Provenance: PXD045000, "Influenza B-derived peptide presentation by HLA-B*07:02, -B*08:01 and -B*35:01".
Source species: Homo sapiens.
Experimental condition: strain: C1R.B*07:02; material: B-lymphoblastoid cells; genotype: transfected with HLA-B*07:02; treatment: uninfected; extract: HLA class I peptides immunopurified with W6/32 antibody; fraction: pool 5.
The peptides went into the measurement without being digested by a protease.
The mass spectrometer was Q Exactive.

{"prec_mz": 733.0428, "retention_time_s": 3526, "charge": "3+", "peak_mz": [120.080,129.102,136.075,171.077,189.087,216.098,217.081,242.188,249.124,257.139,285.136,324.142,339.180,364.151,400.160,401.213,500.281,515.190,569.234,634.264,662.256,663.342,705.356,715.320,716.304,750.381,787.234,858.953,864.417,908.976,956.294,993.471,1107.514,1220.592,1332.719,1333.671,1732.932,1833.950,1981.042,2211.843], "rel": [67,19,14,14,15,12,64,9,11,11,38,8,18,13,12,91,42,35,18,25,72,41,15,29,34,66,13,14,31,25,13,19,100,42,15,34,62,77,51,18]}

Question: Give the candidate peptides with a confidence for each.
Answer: TDFTGTIKLLNENSYVPRE (secure)

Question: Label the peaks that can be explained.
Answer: 120.080 -> imm. F, 136.075 -> imm. Y, 189.087 -> a2+, 217.081 -> b2+, 242.188 -> int. IK, 249.124 -> int. FT, 364.151 -> b3+, 401.213 -> y3+, 500.281 -> y4+, 663.342 -> y5+, 750.381 -> y6+, 864.417 -> y7+, 908.976 -> y16-NH3++, 993.471 -> y8+, 1107.514 -> y9+, 1220.592 -> y10+, 1333.671 -> y11+, 1732.932 -> y15+, 1833.950 -> y16+, 1981.042 -> y17+

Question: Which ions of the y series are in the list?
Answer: y3, y4, y5, y6, y7, y8, y9, y10, y11, y15, y16 and y17.

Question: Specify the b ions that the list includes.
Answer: b2 and b3.

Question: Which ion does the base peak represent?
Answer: m/z 1107.514: y9+, the last 9 residues (NENSYVPRE), charge 1+.